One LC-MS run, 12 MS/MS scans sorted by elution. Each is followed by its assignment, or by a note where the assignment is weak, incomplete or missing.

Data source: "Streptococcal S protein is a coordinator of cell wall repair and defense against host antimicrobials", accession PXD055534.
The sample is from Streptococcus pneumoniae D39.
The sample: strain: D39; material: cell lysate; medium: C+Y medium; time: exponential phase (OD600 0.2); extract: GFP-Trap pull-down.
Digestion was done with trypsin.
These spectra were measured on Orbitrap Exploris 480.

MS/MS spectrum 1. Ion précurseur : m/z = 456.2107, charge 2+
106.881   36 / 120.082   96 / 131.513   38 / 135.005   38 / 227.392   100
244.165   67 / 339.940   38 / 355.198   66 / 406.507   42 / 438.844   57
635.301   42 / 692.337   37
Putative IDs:
1. EFDFEPK (prob. 90%)
Mass error: -0.4 ppm | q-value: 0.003
Labelled peaks:
* 120.08 = immonium F
* 244.17 = y2
* 355.20 = y3-H2O
* 635.30 = y5

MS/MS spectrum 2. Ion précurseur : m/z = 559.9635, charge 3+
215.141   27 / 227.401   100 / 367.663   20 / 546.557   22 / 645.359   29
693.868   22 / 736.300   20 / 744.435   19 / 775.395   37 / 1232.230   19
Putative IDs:
1. KYERDEIVEELVR (prob. 90%)
Mass error: -2.8 ppm | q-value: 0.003
Labelled peaks:
* 645.36 = y5
* 693.87 = y11(2+)
* 744.44 = y6
* 775.40 = y12(2+)

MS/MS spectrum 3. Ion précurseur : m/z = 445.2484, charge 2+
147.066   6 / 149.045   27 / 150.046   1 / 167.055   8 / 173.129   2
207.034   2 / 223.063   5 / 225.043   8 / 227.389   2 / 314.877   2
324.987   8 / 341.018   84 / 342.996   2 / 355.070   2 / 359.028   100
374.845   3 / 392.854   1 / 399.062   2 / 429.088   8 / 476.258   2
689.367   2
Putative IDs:
1. SLNVPGFR (prob. 90%)
Mass error: +0.6 ppm | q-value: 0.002
Labelled peaks:
* 173.13 = a2
* 476.26 = y4
* 689.37 = y6

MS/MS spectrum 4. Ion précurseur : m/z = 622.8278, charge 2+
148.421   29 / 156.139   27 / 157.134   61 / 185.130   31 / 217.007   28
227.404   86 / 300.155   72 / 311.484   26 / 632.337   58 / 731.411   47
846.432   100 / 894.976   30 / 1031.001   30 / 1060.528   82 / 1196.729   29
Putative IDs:
1. ALDVDVTELNR (prob. 99%)
Mass error: +0.2 ppm | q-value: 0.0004
Labelled peaks:
* 157.13 = a2
* 185.13 = b2
* 300.16 = b3
* 632.34 = y5
* 731.41 = y6
* 846.43 = y7
* 1060.53 = y9

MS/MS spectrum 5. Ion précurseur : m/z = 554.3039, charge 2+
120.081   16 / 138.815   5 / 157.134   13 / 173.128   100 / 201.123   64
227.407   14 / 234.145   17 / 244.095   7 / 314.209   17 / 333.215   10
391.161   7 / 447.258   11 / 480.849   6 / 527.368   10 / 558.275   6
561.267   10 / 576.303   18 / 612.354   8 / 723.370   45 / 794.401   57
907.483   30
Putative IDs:
1. SLLAFENVSK (prob. 99%)
Mass error: -3.5 ppm | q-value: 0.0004
Labelled peaks:
* 120.08 = immonium F
* 173.13 = a2
* 201.12 = b2
* 234.15 = y2
* 244.10 = internal EN
* 314.21 = b3
* 333.22 = y3
* 391.16 = internal FEN
* 447.26 = y4
* 576.30 = y5
* 723.37 = y6
* 794.40 = y7
* 907.48 = y8

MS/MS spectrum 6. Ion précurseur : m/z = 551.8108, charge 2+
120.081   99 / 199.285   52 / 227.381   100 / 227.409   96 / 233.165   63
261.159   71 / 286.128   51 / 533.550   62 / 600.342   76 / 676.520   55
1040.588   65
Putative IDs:
1. FLLEPDAVAK (prob. 60%)
2. something unlisted (prob. 40%)
Labelled peaks:
* 120.08 = immonium F
* 233.17 = a2
* 261.16 = b2
* 600.34 = b5

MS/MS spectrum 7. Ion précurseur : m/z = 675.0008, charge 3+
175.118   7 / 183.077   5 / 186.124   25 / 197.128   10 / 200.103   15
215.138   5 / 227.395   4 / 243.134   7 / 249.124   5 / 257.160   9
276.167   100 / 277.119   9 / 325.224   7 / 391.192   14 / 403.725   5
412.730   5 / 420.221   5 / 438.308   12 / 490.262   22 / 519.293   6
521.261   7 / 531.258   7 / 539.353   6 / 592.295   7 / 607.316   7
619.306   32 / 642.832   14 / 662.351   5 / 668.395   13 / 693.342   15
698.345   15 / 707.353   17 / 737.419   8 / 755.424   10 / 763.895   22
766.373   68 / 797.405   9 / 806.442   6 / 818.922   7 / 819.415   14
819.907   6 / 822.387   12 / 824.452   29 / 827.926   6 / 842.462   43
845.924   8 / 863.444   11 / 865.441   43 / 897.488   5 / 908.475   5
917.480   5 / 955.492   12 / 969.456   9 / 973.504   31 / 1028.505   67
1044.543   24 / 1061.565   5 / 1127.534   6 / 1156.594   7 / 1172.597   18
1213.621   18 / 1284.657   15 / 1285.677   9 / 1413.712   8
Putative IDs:
1. VEKPDDLVSAFETASSEAK (prob. 90%)
Mass error: +0.6 ppm | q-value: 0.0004
Labelled peaks:
* 521.26 = y5
* 592.30 = y6
* 693.34 = y7
* 707.35 = b13-H2O(2+)
* 797.41 = b7
* 822.39 = y8
* 969.46 = y9
* 1127.53 = y11
* 1413.71 = b13-H2O

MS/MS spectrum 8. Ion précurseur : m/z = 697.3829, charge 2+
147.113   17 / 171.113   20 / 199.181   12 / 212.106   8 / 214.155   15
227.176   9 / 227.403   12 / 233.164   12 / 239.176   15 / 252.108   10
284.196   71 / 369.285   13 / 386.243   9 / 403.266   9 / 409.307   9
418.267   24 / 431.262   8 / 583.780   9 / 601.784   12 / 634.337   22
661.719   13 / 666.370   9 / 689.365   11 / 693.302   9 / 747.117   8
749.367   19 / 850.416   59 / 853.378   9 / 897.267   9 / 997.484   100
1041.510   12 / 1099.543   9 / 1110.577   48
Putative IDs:
1. LGIIFTDTDSALK (prob. 99%)
Mass error: +0.9 ppm | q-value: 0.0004
Labelled peaks:
* 147.11 = y1
* 171.11 = b2
* 199.18 = internal II-CO
* 227.18 = internal II
* 284.20 = b3
* 418.27 = y4
* 634.34 = y6
* 749.37 = y7
* 850.42 = y8
* 997.48 = y9
* 1110.58 = y10

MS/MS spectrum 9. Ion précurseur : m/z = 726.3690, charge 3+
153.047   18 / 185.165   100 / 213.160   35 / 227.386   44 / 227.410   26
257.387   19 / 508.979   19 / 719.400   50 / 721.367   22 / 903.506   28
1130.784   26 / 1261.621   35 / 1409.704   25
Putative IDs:
1. VIEAVEQFDENAISELDKK (prob. 60%)
2. something unlisted (prob. 40%)
Labelled peaks:
* 185.17 = a2
* 213.16 = b2
* 719.40 = y6
* 903.51 = y8
* 1261.62 = y11

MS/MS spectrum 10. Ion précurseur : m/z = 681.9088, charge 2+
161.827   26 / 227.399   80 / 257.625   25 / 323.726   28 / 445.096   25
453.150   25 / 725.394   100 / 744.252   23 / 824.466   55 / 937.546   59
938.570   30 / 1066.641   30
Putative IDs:
1. IALQIVPDLQPR (prob. 90%)
Mass error: -0.0 ppm | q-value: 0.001
Labelled peaks:
* 725.39 = y6
* 824.47 = y7
* 937.55 = y8

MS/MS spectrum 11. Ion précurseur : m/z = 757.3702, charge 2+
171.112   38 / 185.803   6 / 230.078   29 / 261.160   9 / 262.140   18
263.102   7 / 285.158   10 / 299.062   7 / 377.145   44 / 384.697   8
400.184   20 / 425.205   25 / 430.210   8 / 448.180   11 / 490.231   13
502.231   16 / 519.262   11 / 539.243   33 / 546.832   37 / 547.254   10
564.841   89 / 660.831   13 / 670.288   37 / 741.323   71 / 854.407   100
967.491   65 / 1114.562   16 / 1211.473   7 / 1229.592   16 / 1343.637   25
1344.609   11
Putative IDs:
1. AVNDFILAMNYDK (prob. 99%)
Mass error: -1.6 ppm | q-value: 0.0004
Labelled peaks:
* 171.11 = b2
* 230.08 = internal ND
* 261.16 = internal FI
* 262.14 = y2
* 263.10 = internal DF
* 285.16 = b3
* 377.15 = internal NDF
* 400.18 = b4
* 425.21 = y3
* 430.21 = internal LAMN
* 490.23 = internal NDFI
* 539.24 = y4
* 547.25 = b5
* 670.29 = y5
* 741.32 = y6
* 854.41 = y7
* 967.49 = y8
* 1114.56 = y9
* 1229.59 = y10
* 1343.64 = y11

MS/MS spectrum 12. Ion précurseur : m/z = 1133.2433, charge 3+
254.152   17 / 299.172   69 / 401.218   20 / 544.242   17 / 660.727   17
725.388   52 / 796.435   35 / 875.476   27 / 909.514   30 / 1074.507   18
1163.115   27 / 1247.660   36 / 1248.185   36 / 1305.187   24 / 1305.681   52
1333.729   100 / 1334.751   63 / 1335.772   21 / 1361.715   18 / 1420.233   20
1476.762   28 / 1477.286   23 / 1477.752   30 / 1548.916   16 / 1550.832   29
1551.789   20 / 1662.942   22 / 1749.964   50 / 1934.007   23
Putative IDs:
1. ANLFDDLDGLNFEAISNSKPDVILAGYSGITK (prob. 90%)
Mass error: -0.2 ppm | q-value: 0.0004
Labelled peaks:
* 299.17 = b3
* 544.24 = b5-NH3
* 725.39 = y7
* 796.44 = y8
* 875.48 = y17(2+)
* 909.51 = y9
* 1074.51 = b10
* 1247.66 = y24(2+)
* 1305.19 = y25(2+)
* 1305.68 = y25(2+) isotope
* 1333.73 = y13
* 1361.72 = y26(2+)
* 1476.76 = y28(2+)
* 1662.94 = y16
* 1749.96 = y17